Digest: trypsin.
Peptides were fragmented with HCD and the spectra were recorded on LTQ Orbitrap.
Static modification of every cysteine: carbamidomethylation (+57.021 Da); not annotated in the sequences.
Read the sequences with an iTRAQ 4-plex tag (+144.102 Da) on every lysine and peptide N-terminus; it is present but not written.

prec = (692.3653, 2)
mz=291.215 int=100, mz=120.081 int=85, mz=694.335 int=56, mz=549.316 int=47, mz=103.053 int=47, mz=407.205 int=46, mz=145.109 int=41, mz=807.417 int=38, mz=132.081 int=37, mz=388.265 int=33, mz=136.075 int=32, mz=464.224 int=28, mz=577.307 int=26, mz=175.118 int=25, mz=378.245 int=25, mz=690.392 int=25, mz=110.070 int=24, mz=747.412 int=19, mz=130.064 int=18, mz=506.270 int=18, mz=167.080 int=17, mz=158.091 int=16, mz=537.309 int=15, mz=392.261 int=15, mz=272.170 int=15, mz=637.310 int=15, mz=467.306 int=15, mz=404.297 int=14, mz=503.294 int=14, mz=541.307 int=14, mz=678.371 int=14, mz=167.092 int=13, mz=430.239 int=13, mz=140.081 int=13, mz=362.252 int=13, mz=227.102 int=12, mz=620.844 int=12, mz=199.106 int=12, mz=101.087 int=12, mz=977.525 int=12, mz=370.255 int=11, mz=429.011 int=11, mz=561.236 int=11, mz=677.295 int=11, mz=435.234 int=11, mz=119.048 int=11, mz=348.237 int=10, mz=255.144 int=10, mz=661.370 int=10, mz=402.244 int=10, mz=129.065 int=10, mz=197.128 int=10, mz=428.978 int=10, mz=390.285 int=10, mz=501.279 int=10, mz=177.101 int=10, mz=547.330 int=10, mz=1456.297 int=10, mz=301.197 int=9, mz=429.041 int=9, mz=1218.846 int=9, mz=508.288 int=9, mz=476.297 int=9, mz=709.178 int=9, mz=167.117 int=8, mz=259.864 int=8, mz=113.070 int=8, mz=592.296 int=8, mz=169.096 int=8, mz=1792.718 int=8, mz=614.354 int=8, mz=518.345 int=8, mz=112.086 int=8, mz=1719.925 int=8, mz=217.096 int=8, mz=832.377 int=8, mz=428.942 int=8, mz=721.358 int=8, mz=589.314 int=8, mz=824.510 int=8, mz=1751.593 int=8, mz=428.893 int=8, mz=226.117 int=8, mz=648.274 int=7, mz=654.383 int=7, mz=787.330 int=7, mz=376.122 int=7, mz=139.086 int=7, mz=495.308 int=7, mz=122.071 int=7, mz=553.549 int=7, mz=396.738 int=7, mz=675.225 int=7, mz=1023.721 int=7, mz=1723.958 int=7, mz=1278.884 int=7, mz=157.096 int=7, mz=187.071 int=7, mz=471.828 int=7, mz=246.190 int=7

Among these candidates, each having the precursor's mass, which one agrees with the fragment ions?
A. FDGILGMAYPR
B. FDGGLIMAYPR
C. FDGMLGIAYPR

Candidate A: FDGILGMAYPR. Tally of matched b and y ions: 13 for A, 9 for B and 7 for C.

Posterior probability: 99%
Fragment matches: y1 +R at 175.118; y2 +P at 272.170; y3 +Y at 435.234; y4 +A at 506.270; y5 +M at 637.310; y6 +G at 694.335; y7 +L at 807.417; y9 +GI at 977.525; b2 +FD at 407.205; b3 +G at 464.224; b4 +I at 577.307; b5 +L at 690.392; b6 +G at 747.412; y1-NH3 at 158.091; y2-NH3 at 255.144; a4 at 549.316; imm R-NH3 at 112.086; imm F at 120.081; imm Y at 136.075; tag ion at 145.109